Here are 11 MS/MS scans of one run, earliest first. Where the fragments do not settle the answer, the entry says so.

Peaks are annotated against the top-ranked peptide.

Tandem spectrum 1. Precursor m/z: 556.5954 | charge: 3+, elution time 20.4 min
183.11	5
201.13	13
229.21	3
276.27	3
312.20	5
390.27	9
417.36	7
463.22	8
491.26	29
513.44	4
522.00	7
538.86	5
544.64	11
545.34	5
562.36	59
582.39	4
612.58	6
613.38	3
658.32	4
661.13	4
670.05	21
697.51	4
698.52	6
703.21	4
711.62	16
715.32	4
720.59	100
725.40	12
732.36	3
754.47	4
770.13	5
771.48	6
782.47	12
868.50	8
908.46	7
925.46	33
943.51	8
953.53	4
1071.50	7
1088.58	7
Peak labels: 276.27 [y(2)] | 390.27 [y(3)] | 491.26 [y(4)] | 562.36 [y(5)] | 725.40 [y(6)] | 782.47 [y(7)] | 953.53 [y(9)] | 670.05 [y(12)++] | 720.59 [y(13)++] | 770.13 [y(14)++] | 229.21 [b(2)] | 715.32 [b(6)] | 943.51 [b(9)] | 711.62 [y(13)-H2O++] | 312.20 [b(3)-H2O] | 582.39 [b(5)-H2O] | 754.47 [b(7)-H2O] | 868.50 [b(8)-H2O] | 925.46 [b(9)-H2O] | 463.22 [b(9)-H2O++] | 1088.58 [b(10)-H2O] | 201.13 [a(2)]
Shortlist:
* EVTNRN[+0.9840]GNGYATNTR (75%)
* EVTNRNGN[+0.9840]GYATNTR (20%)
Positional isomers that this scan does not fully resolve.

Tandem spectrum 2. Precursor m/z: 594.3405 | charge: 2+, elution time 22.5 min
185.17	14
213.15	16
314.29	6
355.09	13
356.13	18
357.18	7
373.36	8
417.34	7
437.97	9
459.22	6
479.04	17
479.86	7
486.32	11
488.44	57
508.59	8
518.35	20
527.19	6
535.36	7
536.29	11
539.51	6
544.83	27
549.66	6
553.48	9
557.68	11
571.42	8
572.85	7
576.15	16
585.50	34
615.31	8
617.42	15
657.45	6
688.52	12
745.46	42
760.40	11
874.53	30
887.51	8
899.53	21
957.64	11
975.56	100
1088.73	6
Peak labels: 417.34 [y(3)] | 518.35 [y(4)] | 617.42 [y(5)] | 688.52 [y(6)] | 745.46 [y(7)] | 373.36 [y(7)++] | 874.53 [y(8)] | 437.97 [y(8)++] | 975.56 [y(9)] | 488.44 [y(9)++] | 1088.73 [y(10)] | 544.83 [y(10)++] | 213.15 [b(2)] | 314.29 [b(3)] | 571.42 [b(6)] | 957.64 [y(9)-H2O] | 553.48 [b(6)-H2O] | 185.17 [a(2)] | 585.50 [parent-H2O++]
Shortlist:
* VLTEGAVTGK[+57.0215]R (70%)

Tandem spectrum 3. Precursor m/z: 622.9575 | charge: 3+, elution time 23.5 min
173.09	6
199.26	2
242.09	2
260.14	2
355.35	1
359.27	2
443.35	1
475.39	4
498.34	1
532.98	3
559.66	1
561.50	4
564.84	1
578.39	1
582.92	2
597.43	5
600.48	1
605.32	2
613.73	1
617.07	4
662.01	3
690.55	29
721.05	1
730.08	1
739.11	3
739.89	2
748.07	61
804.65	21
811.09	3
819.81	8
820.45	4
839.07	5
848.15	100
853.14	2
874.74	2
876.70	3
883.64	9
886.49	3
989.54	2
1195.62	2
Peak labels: 475.39 [y(7)++] | 532.98 [y(8)++] | 597.43 [y(9)++] | 662.01 [y(10)++] | 690.55 [y(11)++] | 748.07 [y(12)++] | 804.65 [y(13)++] | 848.15 [y(14)++] | 883.64 [y(15)++] | 173.09 [b(2)] | 260.14 [b(3)] | 839.07 [y(14)-H2O++] | 242.09 [b(3)-H2O] | 617.07 [parent-H2O+++]
Shortlist:
* TASIN[+0.9840]GEEDRAQQQYR (85%)

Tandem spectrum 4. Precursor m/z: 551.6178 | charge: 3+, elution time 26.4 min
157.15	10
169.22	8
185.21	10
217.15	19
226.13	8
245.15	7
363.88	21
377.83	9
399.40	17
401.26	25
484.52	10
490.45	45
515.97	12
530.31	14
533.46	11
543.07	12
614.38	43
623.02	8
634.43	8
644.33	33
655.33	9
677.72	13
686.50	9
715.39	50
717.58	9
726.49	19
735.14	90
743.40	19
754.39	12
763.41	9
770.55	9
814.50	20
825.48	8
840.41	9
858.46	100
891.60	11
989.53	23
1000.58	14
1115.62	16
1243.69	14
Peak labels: -
Shortlist: no peptide assigned

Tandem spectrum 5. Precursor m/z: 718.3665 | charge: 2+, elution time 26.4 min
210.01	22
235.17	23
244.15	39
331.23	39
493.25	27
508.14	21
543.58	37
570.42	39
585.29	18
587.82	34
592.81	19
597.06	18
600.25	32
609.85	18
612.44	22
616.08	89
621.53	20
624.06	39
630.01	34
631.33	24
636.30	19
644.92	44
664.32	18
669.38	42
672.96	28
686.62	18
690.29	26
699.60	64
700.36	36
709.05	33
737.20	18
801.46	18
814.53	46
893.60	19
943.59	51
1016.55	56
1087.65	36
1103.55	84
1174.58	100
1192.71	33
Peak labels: 244.15 [y(2)] | 331.23 [y(3)] | 699.60 [y(7)] | 814.53 [y(8)] | 943.59 [y(9)] | 1103.55 [y(10)] | 644.92 [y(12)++] | 493.25 [b(4)] | 893.60 [b(8)] | 1192.71 [b(11)] | 597.06 [b(11)++] | 1174.58 [b(11)-H2O] | 543.58 [y(5) or y(10)-H2O++]
Shortlist:
* FGKC[+57.0215]EN[+0.9840]GVLVSPK (98%)

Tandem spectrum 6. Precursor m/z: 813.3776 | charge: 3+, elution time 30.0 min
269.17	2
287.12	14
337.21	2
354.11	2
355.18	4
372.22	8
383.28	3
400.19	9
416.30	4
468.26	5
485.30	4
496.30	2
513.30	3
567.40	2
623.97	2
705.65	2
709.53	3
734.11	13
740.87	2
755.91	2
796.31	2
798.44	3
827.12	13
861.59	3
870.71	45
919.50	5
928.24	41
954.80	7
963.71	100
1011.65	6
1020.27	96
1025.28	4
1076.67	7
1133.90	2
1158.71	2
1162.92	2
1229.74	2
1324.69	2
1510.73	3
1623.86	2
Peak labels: 416.30 [y(4)] | 734.11 [y(14)++] | 798.44 [y(15)++] | 827.12 [y(16)++] | 870.71 [y(17)++] | 928.24 [y(18)++] | 963.71 [y(19)++] | 1020.27 [y(20)++] | 1076.67 [y(21)++] | 287.12 [b(3)] | 400.19 [b(4)] | 1158.71 [y(11)-NH3] | 1229.74 [y(12)-NH3] | 861.59 [y(17)-H2O++] | 269.17 [b(3)-H2O] | 383.28 [b(4)-NH3] | 496.30 [b(5)-NH3] | 372.22 [a(4)] | 485.30 [a(5)]
Shortlist:
* NGN[+0.9840]IIADSGEGYASESNARDAIGR (60%)
* N[+0.9840]GNIIADSGEGYASESNARDAIGR (35%)
Positional isomers that this scan does not fully resolve.

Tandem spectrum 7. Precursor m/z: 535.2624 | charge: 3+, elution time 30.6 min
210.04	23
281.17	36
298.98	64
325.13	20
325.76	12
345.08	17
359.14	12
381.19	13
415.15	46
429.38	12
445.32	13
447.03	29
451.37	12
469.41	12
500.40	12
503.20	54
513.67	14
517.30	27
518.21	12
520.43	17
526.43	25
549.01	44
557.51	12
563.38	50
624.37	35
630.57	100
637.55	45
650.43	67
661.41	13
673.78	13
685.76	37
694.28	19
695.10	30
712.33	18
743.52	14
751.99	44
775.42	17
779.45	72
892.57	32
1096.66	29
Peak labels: 563.38 [y(4)] | 650.43 [y(5)] | 325.76 [y(5)++] | 779.45 [y(6)] | 892.57 [y(7)] | 447.03 [y(7)++] | 520.43 [y(8)++] | 1096.66 [y(9)] | 549.01 [y(9)++] | 630.57 [y(10)++] | 751.99 [y(12)++] | 345.08 [b(3)] | 712.33 [b(6)] | 694.28 [b(6)-H2O or y(11)++]
Shortlist:
* TN[+0.9840]QYGFLESPYRK (80%)
* TNQ[+0.9840]YGFLESPYRK (15%)
Positional isomers that this scan does not fully resolve.

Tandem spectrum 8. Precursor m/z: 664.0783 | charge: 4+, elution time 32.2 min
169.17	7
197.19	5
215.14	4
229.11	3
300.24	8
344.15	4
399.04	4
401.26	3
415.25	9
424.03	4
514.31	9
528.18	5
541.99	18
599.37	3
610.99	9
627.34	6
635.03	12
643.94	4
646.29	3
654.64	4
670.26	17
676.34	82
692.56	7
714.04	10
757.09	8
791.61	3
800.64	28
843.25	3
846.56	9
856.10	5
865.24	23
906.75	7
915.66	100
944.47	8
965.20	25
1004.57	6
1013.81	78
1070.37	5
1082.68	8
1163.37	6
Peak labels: 846.56 [y(7)] | 424.03 [y(7)++] | 1082.68 [y(9)] | 541.99 [y(9)++] | 635.03 [y(11)++] | 692.56 [y(12)++] | 757.09 [y(13)++] | 800.64 [y(14)++] | 865.24 [y(15)++] | 915.66 [y(16)++] | 610.99 [y(16)+++] | 965.20 [y(17)++] | 643.94 [y(17)+++] | 1013.81 [y(18)++] | 676.34 [y(18)+++] | 1070.37 [y(19)++] | 714.04 [y(19)+++] | 1163.37 [y(21)++] | 215.14 [b(2)] | 514.31 [b(5)] | 627.34 [b(6)] | 791.61 [y(14)-H2O++] | 856.10 [y(15)-H2O++] | 1004.57 [y(18)-H2O++] | 670.26 [y(18)-H2O+++] | 197.19 [b(2)-H2O] | 300.24 [a(3)] | 415.25 [a(4)]
Shortlist:
* VDIDALPVTESEDADHVPAAERFR as its M+1 isotope (99%)

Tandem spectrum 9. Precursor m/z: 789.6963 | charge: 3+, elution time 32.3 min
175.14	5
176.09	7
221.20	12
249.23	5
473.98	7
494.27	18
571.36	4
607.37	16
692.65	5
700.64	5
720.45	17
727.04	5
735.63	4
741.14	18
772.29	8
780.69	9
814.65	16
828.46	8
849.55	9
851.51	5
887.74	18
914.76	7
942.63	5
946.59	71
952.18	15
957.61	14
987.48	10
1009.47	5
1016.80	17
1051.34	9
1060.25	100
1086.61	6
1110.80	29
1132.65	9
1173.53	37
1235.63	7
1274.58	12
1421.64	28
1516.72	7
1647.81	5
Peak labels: 175.14 [y(1)] | 494.27 [y(4)] | 607.37 [y(5)] | 720.45 [y(6)] | 849.55 [y(7)] | 946.59 [y(8)] | 473.98 [y(8)++] | 1132.65 [y(10)] | 1516.72 [y(13)] | 887.74 [y(15)++] | 952.18 [y(16)++] | 1016.80 [y(17)++] | 1060.25 [y(18)++] | 1110.80 [y(19)++] | 741.14 [y(19)+++] | 249.23 [b(2)] | 851.51 [b(7)] | 1235.63 [b(10)] | 1421.64 [b(12)] | 1647.81 [b(14)] | 221.20 [a(2)] | 1051.34 [y(18)-H2O++ or y(18)-NH3++]
Shortlist:
* FTSEETRPD[+57.0215]DADPEILGFDR (35%)
* FTSEETRPDD[+57.0215]ADPEILGFDR (35%)
Positional isomers that this scan does not fully resolve.

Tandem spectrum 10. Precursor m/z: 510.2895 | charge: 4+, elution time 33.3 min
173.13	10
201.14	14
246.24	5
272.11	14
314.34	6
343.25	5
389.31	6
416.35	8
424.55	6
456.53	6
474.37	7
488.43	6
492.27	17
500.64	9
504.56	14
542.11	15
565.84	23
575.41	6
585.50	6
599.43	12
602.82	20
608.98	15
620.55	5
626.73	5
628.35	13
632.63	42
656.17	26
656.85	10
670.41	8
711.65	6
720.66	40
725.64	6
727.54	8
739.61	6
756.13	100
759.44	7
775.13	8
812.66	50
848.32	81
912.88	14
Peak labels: 246.24 [y(2)] | 173.13 [y(3)++] | 416.35 [y(4)] | 628.35 [y(6)] | 727.54 [y(7)] | 599.43 [y(11)++] | 720.66 [y(13)++] | 756.13 [y(14)++] | 504.56 [y(14)+++] | 812.66 [y(15)++] | 542.11 [y(15)+++] | 848.32 [y(16)++] | 565.84 [y(16)+++] | 912.88 [y(17)++] | 608.98 [y(17)+++] | 632.63 [y(18)+++] | 343.25 [b(4)] | 456.53 [b(10)++] | 711.65 [y(13)-H2O++] | 656.17 [y(12)++ or b(13)++]
Shortlist:
* AAAEALAELARKDVPDAVVK as its M+1 isotope (99%)

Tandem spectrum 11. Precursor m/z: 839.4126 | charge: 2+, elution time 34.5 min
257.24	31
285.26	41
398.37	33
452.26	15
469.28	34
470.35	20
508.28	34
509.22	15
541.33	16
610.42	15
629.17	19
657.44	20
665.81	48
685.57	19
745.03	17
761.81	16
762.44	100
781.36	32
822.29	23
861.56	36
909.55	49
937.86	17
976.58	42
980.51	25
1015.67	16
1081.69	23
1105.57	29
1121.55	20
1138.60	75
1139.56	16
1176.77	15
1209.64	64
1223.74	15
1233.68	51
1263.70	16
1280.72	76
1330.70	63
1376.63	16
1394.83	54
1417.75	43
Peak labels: 508.28 [y(4)] | 781.36 [y(7)] | 909.55 [y(9)] | 980.51 [y(10)] | 1081.69 [y(11)] | 541.33 [y(11)++] | 1138.60 [y(12)] | 1209.64 [y(13)] | 1280.72 [y(14)] | 285.26 [b(3)] | 398.37 [b(4)] | 469.28 [b(5)] | 1121.55 [y(12)-NH3] | 1263.70 [y(14)-NH3] | 1376.63 [y(15)-NH3] | 745.03 [y(16)-H2O++] | 452.26 [b(5)-NH3] | 257.24 [a(3)] | 509.22 [y(4) isotope] | 1139.56 [y(12) isotope]
Shortlist:
* NGLLAAGTAGAGTDGEFR (99%)

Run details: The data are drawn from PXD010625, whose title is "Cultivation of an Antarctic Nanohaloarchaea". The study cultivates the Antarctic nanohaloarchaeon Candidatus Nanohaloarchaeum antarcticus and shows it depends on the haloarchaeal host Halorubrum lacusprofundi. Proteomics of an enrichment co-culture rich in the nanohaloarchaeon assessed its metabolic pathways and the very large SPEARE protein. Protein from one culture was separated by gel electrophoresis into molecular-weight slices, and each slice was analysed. The sample: run type: fraction series; organism: Candidatus Nanohaloarchaeum antarcticus with Halorubrum lacusprofundi (enrichment co-culture); material: cells (whole cell protein extract); extract: SDS-PAGE gel slice, in-gel trypsin digest; fraction: gel slice 175-315 kDa. Digestion: trypsin. The experiment used Orbitrap Fusion Lumos as its mass spectrometer. MS2 resolution: low (0.5 m/z tolerance).